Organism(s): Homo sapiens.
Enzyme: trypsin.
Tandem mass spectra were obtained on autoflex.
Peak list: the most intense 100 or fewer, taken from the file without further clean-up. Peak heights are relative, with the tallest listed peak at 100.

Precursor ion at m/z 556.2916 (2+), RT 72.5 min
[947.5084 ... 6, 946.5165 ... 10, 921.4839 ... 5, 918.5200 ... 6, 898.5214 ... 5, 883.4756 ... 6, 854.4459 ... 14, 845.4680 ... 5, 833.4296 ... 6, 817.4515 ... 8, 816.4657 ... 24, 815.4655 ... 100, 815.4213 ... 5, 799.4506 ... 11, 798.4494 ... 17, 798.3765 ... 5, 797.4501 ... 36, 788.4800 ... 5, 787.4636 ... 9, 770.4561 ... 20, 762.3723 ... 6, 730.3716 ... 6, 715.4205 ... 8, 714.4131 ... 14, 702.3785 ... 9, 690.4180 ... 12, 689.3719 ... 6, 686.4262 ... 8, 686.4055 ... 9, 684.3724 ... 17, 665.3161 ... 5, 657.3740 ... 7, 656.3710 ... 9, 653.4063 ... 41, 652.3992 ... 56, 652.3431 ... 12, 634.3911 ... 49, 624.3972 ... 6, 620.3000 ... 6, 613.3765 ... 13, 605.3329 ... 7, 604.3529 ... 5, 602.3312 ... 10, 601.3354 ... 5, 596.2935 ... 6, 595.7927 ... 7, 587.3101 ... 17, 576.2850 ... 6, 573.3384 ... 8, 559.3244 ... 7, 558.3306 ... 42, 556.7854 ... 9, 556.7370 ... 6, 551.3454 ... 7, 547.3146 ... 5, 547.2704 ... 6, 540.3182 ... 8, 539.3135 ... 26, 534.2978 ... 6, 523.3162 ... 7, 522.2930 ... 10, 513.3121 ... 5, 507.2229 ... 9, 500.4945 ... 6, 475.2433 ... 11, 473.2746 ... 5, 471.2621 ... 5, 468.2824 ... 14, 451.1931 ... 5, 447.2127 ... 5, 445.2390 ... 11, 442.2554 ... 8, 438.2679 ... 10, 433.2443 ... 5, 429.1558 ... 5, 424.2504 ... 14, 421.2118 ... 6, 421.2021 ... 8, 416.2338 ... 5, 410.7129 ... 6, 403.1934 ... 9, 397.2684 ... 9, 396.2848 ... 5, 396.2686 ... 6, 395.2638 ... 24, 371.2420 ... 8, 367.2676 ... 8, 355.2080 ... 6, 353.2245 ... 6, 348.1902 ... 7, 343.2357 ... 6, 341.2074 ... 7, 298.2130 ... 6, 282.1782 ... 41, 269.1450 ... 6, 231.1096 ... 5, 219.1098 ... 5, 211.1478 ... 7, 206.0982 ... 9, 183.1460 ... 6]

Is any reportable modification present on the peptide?
No, there is none to report.

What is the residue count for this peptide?
The peptide is 9 residues long.

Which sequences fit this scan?
EKPLALYMF
Confidence: 99%
Runners-up: -

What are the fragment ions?
ion	m/z
int. LAL	298.2130
int. ALY	348.1902
int. PLAL	395.2638
int. PLAL isotope	396.2686
b4	468.2824
b5-NH3	522.2930
b5	539.3135
b5 isotope	540.3182
int. PLALY	558.3306
b6-H2O	634.3911
b6	652.3992
b6 isotope	653.4063
int. PLALYM	689.3719
b7-H2O	797.4501
b7-H2O isotope	798.4494
b7-H2O 2nd isotope	799.4506
b7	815.4655
b7 isotope	816.4657
y7	854.4459
b8	946.5165

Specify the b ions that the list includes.
b4, b5, b6, b7 and b8.